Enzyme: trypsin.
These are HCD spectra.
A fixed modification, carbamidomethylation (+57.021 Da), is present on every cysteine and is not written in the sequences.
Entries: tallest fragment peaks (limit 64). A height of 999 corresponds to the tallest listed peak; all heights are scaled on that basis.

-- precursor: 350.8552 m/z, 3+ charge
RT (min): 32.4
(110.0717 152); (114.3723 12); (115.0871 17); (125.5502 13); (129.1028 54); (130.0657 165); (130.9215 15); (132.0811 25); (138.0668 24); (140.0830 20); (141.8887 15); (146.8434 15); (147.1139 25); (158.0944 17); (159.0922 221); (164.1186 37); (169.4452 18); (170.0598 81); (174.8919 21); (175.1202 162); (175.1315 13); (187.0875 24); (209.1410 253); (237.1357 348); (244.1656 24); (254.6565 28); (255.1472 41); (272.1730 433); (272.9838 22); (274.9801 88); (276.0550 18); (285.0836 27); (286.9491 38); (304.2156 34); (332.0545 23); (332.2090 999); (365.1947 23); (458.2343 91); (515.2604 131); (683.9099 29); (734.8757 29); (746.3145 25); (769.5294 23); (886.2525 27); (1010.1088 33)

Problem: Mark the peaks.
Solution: 332.21 [b3-H2O] | 272.17 [y2] | 237.14 [b2] | 209.14 [a2] | 159.09 [Imm-W] | 175.12 [y1] | 110.07 [Imm-H] | 515.26 [y5] | 458.23 [y4] | 255.15 [y2-NH3] | 158.09 [y1-NH3]

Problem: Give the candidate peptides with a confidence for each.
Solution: HVIWGGEPR (0.99)

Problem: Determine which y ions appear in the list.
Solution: y1, y2, y4 and y5.

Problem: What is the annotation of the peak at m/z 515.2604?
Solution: Peak m/z 515.2604 -> y5: the last 5 residues (GGEPR), charge 1+.